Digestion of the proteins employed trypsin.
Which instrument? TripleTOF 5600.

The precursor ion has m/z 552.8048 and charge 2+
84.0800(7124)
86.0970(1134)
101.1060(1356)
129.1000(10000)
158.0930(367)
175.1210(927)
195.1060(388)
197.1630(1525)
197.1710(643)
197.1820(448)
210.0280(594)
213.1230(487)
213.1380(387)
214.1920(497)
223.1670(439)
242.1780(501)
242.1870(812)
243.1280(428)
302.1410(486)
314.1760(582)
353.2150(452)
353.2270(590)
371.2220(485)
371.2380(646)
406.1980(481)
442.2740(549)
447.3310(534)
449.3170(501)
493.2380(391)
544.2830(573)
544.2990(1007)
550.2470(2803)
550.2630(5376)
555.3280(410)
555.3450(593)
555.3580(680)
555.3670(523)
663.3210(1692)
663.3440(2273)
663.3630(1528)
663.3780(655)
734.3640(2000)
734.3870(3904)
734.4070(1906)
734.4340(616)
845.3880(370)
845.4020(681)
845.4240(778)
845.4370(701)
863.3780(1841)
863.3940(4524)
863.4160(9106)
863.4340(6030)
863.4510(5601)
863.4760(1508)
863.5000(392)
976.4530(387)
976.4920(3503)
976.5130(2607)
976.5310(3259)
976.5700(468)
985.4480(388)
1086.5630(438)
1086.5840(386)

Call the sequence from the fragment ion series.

Precursor (2+) at m/z 552.8048: neutral mass 1103.595 Da.

y series read C-terminus first; origin at water plus a proton (19.018):
y1 175.1210: +156.1032 = R
y(n) 406.1980: +231.0770 = maybe A + C(+57.02); order not shown
y(n) 493.2380: +87.0400 = S
y(n) 550.2630: +57.0250 = G
y(n) 663.3440: +113.0810 = L/I
y(n) 734.3870: +71.0430 = A
y(n) 863.4160: +129.0290 = E
y(n) 976.5130: +113.0970 = L/I
MH+ - last y ion: 128.09 = K

b ions in order from the N-terminus, measured from a proton (1.007):
b2 242.1870: +241.1797 = maybe K + L/I; order not shown
b3 371.2220: +129.0350 = E
b4 442.2740: +71.0520 = A
b5 555.3450: +113.0710 = L/I

From these steps alone: KLEALGS<231.0770>R. Mass does not tell L from I, so L stands for either.

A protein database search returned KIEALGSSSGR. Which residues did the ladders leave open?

SSG weighs 231.086, for the gap of 231.0770.
Peptide mass: 1103.593 Da (calculated).

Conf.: 99%
Peak identities: [(863.42, "y9"), (84.08, "imm. K-17"), (550.26, "y6"), (734.39, "y8"), (976.51, "y10"), (663.34, "y7"), (101.11, "a1"), (86.10, "imm. L/I"), (175.12, "y1"), (242.19, "b2"), (845.40, "y9-18"), (555.35, "b5"), (544.28, "p-17^2"), (442.27, "b4"), (214.19, "a2"), (302.14, "y3-17"), (371.22, "b3"), (406.20, "y4"), (353.22, "b3-18"), (493.24, "y5"), (158.09, "y1-17")]